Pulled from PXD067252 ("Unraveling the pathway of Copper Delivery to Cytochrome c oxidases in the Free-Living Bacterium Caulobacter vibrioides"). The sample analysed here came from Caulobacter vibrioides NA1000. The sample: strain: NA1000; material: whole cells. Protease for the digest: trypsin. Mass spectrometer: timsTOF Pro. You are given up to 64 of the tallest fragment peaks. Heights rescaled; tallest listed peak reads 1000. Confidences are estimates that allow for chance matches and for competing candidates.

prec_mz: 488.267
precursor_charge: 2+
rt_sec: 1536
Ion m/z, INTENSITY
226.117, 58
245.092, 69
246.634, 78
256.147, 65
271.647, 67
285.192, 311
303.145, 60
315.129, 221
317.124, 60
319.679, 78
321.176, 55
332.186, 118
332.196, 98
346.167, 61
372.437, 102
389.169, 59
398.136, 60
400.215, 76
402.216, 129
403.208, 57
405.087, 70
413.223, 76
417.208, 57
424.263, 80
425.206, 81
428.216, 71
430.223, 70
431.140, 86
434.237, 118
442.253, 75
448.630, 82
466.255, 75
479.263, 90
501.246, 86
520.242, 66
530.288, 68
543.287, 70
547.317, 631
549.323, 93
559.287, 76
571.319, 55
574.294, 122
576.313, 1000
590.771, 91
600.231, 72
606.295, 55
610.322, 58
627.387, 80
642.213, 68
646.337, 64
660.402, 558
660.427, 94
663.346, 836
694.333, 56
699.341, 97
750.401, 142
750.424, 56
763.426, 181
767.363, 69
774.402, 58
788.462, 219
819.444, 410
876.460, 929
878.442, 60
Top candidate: VGGVSPFGQK
Estimated confidence: near certain
Close rivals: -
Calculated mass: 974.5185 Da | Matched intensity: 38% | Bond coverage: 6 of 9 | Source protein: Cys-tRNA(Pro)/Cys-tRNA(Cys) deacylase (CCNA_01014, A0A0H3C8E7) | Species: Caulobacter vibrioides | Residues whose order the peaks leave open: G3-V4, G8-K10
Fragment assignments: {"y3": 332.196, "b5": 400.215, "y9-NH3 2+": 430.223, "y4": 479.263, "y5-NH3": 559.287, "y5": 576.313, "y6": 663.346, "y8": 819.444, "y9": 876.460}
Probably co-isolated: DAGAIIASTR, 2+, precursor 487.76. Ions: b4 315.129, b5 428.216, y4 434.237, y5 547.317, y6 660.402, y8 788.462